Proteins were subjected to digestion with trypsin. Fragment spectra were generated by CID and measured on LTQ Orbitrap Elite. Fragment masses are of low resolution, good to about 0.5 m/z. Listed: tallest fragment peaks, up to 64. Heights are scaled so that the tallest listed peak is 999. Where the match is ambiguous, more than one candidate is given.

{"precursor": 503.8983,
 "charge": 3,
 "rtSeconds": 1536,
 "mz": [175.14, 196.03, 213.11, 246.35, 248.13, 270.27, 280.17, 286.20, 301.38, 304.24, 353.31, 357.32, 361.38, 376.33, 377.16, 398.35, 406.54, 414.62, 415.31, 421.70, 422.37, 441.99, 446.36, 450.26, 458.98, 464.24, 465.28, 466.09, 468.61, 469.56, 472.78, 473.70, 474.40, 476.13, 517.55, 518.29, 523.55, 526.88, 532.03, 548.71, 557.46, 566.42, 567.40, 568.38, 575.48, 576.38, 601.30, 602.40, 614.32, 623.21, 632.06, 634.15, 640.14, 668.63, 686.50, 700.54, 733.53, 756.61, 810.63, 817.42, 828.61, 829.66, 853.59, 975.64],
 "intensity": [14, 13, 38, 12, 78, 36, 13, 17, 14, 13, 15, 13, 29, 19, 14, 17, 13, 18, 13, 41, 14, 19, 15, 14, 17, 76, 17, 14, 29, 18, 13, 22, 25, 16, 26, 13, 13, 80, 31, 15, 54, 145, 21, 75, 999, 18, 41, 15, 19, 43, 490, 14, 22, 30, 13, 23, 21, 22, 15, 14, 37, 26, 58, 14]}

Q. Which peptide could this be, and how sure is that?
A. SC(+57.02)LPSHQVHSSDR
Probability correct: 0.99

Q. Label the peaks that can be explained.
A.
248.13: b(2)
361.38: b(3)
464.24: y(4)
465.28: y(4) isotope
526.88: y(9)^2
566.42: y(10)-18^2
575.48: y(10)^2
601.30: y(5)
602.40: y(5) isotope
632.06: y(11)^2
668.63: b(12)^2
700.54: y(6)
828.61: y(7)

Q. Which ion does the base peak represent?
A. m/z: 575.48 | Ion: y(10)^2 | Description: the last 10 residues (PSHQVHSSDR), charge 2+